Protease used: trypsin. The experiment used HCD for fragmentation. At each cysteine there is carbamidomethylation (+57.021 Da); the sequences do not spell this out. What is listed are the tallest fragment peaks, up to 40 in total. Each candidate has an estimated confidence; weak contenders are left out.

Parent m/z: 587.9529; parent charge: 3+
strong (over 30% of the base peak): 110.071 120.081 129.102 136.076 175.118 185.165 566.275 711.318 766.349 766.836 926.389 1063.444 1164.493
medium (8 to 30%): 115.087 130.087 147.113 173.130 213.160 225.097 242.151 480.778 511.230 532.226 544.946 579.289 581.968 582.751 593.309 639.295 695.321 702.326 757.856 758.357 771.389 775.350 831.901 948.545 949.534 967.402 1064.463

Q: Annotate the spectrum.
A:
185.17,a2
766.84,y13-NH3^2
766.35,y6
926.39,y7
711.32,y12^2
566.28,y4
175.12,y1
110.07,immonium H
1063.44,y8
1164.49,y9
136.08,immonium Y
582.75,y9^2
775.35,y13^2
213.16,b2
532.23,y8^2
831.90,y14^2
695.32,y5
639.30,y10^2
242.15,int(LQ)

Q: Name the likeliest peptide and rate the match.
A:
  VLQGSITHCAEPYMR, probability 99%

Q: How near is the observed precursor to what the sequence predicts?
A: The calculated m/z is 587.9519, so the error is +1.7 ppm.

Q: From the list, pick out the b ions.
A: b2.